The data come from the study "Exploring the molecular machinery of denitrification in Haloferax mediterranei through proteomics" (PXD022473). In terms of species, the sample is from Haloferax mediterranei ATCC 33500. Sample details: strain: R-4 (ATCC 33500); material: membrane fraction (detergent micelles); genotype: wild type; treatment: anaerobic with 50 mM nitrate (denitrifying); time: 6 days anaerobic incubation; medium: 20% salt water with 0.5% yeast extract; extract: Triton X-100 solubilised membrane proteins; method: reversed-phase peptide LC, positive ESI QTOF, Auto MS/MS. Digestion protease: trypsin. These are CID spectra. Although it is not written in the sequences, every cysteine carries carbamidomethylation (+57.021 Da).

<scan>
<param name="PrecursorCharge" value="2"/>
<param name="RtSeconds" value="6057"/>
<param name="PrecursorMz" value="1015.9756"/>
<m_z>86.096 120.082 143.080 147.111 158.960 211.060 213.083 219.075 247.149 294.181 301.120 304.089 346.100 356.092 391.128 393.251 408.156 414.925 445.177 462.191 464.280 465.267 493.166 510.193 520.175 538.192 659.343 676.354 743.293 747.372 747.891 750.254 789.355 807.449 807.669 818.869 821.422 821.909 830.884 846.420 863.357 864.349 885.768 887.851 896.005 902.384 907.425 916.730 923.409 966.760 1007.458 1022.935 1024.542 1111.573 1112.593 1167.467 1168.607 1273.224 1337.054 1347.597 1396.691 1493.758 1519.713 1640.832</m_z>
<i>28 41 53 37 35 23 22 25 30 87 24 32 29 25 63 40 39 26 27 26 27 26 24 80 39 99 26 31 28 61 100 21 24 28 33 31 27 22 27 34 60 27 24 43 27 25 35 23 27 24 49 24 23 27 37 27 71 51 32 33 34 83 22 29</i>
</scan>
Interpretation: SMGDFPDLGSMSLQTAVFK (prob. 0.99)
Formula: C89H139N21O29S2 | Monoisotopic mass: 2029.9489 Da | Error: -6.0 ppm | Cleavages seen: 11 of 18 | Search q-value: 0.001 | Protein match: Poly(3-hydroxyalkanoate) granule-associated 12 kDa protein (gap12, I3R9Z1) | Protein positions: 49-67 | Cleavage: one end was not made by the enzyme
Labelled peaks: {"86.096": "imm(L/I)", "120.082": "imm(F)", "147.111": "y(1)", "219.075": "b(2)", "294.181": "y(2)", "391.128": "b(4)", "393.251": "y(3)", "464.280": "y(4)", "520.175": "b(5)-H2O", "538.192": "b(5)", "676.354": "y(6)-NH3", "747.372": "y(14)²⁺", "863.357": "b(8)", "902.384": "b(9)-H2O", "1007.458": "precursor-NH3²⁺", "1024.542": "y(9)", "1111.573": "y(10)", "1168.607": "y(11)", "1396.691": "y(13)", "1493.758": "y(14)", "1640.832": "y(15)"}